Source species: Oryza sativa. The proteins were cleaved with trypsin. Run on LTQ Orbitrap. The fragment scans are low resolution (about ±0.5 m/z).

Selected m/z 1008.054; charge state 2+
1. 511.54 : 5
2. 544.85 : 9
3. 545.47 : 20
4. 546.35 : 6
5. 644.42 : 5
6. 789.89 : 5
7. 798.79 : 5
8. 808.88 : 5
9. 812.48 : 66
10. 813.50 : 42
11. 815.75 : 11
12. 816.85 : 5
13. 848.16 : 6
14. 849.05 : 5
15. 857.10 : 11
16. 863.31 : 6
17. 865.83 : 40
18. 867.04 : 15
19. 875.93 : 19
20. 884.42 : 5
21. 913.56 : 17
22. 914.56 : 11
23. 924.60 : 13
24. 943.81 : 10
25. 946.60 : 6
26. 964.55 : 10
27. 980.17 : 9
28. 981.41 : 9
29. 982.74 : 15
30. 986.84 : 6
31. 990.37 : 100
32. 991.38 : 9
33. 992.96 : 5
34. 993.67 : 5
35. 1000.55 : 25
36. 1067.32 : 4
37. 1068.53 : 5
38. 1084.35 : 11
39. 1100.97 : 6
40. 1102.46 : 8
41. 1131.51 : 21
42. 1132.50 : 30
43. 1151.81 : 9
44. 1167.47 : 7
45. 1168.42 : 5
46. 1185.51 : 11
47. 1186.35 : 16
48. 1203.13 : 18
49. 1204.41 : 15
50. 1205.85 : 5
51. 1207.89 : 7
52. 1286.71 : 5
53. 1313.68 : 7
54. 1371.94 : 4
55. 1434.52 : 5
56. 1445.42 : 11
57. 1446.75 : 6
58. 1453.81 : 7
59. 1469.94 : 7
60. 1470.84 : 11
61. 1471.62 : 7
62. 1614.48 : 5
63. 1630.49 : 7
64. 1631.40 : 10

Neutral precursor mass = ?
A neutral mass of 2014.093 Da follows from (m/z − 1.00728) × 2.

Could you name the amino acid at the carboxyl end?
Arginine (R).

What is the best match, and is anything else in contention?
VWVGQNSLMSTPAVSAVIR - 0.99

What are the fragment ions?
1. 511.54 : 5 n/a
2. 544.85 : 9 n/a
3. 545.47 : 20 y5
4. 546.35 : 6 y5 13C
5. 644.42 : 5 y6
6. 789.89 : 5 n/a
7. 798.79 : 5 n/a
8. 808.88 : 5 n/a
9. 812.48 : 66 y8
10. 813.50 : 42 y8 13C
11. 815.75 : 11 n/a
12. 816.85 : 5 n/a
13. 848.16 : 6 n/a
14. 849.05 : 5 n/a
15. 857.10 : 11 n/a
16. 863.31 : 6 n/a
17. 865.83 : 40 y17^2
18. 867.04 : 15 n/a
19. 875.93 : 19 n/a
20. 884.42 : 5 b8
21. 913.56 : 17 y9
22. 914.56 : 11 y9 13C
23. 924.60 : 13 n/a
24. 943.81 : 10 n/a
25. 946.60 : 6 n/a
26. 964.55 : 10 n/a
27. 980.17 : 9 n/a
28. 981.41 : 9 n/a
29. 982.74 : 15 n/a
30. 986.84 : 6 n/a
31. 990.37 : 100 n/a
32. 991.38 : 9 n/a
33. 992.96 : 5 n/a
34. 993.67 : 5 n/a
35. 1000.55 : 25 y10
36. 1067.32 : 4 n/a
37. 1068.53 : 5 n/a
38. 1084.35 : 11 b10-18
39. 1100.97 : 6 n/a
40. 1102.46 : 8 b10
41. 1131.51 : 21 y11
42. 1132.50 : 30 n/a
43. 1151.81 : 9 n/a
44. 1167.47 : 7 n/a
45. 1168.42 : 5 n/a
46. 1185.51 : 11 b11-18
47. 1186.35 : 16 n/a
48. 1203.13 : 18 n/a
49. 1204.41 : 15 n/a
50. 1205.85 : 5 n/a
51. 1207.89 : 7 n/a
52. 1286.71 : 5 n/a
53. 1313.68 : 7 y13-18
54. 1371.94 : 4 n/a
55. 1434.52 : 5 n/a
56. 1445.42 : 11 n/a
57. 1446.75 : 6 n/a
58. 1453.81 : 7 b14-17
59. 1469.94 : 7 n/a
60. 1470.84 : 11 b14
61. 1471.62 : 7 n/a
62. 1614.48 : 5 n/a
63. 1630.49 : 7 n/a
64. 1631.40 : 10 n/a

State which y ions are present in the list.
y5, y6, y8, y9, y10, y11 and y17.

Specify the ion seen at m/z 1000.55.
Assignment for m/z 1000.55: y10, i.e. the last 10 residues (STPAVSAVIR), charge 1+.

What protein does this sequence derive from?
phosphoglucomutase (alpha-D-glucose-1,6-bisphosphate-dependent) (OSJNBb0033N16.5, A0A0P0W2Q2), residues 87 to 105.